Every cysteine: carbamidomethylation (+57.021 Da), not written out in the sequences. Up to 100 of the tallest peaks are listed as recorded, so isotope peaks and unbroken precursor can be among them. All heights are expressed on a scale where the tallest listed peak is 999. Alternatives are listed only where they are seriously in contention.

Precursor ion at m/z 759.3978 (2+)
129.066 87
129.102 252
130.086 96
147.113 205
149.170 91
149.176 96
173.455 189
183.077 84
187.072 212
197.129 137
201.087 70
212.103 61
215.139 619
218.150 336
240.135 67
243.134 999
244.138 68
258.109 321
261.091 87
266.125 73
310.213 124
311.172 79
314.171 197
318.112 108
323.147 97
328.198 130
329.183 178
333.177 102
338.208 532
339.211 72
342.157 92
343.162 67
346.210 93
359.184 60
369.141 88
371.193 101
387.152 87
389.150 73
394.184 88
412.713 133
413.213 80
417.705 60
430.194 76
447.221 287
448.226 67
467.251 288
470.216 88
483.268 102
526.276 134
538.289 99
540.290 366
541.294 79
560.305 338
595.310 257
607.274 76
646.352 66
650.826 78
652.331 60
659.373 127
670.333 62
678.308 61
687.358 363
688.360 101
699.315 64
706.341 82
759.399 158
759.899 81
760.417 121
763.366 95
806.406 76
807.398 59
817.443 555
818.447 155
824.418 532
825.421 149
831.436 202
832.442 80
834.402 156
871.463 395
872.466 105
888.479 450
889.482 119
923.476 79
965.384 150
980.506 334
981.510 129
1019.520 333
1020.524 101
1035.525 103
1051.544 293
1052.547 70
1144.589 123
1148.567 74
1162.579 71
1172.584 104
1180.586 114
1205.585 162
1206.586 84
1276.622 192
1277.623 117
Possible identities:
- [Gln->pyro-Glu]-QLLEAGVHFGHQAK	near certain
Mass error: +1.6 ppm
Share of listed intensity explained: 49%
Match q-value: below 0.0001
Protein match: Small ribosomal subunit protein uS2 (rpsB, Q8RIH7)
Species: Fusobacterium nucleatum
Neutral mass: 1516.781 Da
Residues whose order the peaks leave open: Q1-L3
Peak assignments: 338.208 b3, 824.418 y7, 540.290 y5, 687.358 y6, 218.150 y2, 980.506 y9, 258.109 internal EAG, 1051.544 y10, 467.251 b4, 595.310 b6, 129.102 y1-H2O, 147.113 y1, 831.436 b8, 314.171 internal LEA, 329.183 y3-NH3, 759.399 precursor²⁺, 825.421 y7+i, 197.129 a2, 526.276 y10²⁺, 412.713 y7²⁺, 328.198 y3-H2O, 981.510 y9+i, 310.213 a3, 1144.589 a11, 1180.586 y11, 1172.584 b11, 1035.525 b10, 483.268 y4, 371.193 internal LEAG, 688.360 y6+i, 538.289 b5, 323.147 internal GHQ, 130.086 y1-NH3, 346.210 y3, 342.157 internal HFG, 394.184 internal GHQA, 470.216 internal FGHQ, 759.899 precursor²⁺+i, 413.213 y7²⁺+i, 832.442 b8+i, 541.294 y5+i, 650.826 b12²⁺, 339.211 b3+i, 1162.579 y11-H2O, 1052.547 y10+i, 670.333 y6-NH3, 807.398 y7-NH3

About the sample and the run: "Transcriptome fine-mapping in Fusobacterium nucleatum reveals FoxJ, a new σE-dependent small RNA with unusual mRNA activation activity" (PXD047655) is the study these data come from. Organism: Fusobacterium nucleatum subsp. nucleatum ATCC 23726. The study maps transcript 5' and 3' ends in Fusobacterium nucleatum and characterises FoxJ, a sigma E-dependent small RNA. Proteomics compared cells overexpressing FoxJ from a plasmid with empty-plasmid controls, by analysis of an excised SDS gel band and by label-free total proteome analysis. Experimental condition: strain: ATCC 23726; material: cells; genome: NZ_CP028109.1. Protease used: trypsin. The instrument in this experiment was Orbitrap Fusion; ions were fragmented by HCD.